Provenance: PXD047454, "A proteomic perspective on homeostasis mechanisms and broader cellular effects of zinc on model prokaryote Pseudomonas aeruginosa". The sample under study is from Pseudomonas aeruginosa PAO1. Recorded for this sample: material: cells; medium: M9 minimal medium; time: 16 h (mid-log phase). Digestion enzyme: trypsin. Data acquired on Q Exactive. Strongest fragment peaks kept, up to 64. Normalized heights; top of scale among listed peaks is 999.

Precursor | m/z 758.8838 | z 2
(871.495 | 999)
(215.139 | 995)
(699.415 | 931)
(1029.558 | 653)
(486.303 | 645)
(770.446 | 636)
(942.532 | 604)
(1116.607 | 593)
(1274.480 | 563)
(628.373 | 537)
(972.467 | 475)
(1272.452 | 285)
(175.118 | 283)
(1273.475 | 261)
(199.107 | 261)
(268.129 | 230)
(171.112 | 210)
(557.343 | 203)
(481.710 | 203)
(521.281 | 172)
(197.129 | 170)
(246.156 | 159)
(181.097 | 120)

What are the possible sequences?
SDPTSSATAAAAPTLR, confident

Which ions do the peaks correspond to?
171.112: internal PT-CO
175.118: y1
181.097: internal PT-H2O
197.129: internal TL-H2O
199.107: internal PT
215.139: internal TL
486.303: y4
557.343: y5
628.373: y6
699.415: y7
770.446: y8
871.495: y9
942.532: y10
1029.558: y11
1116.607: y12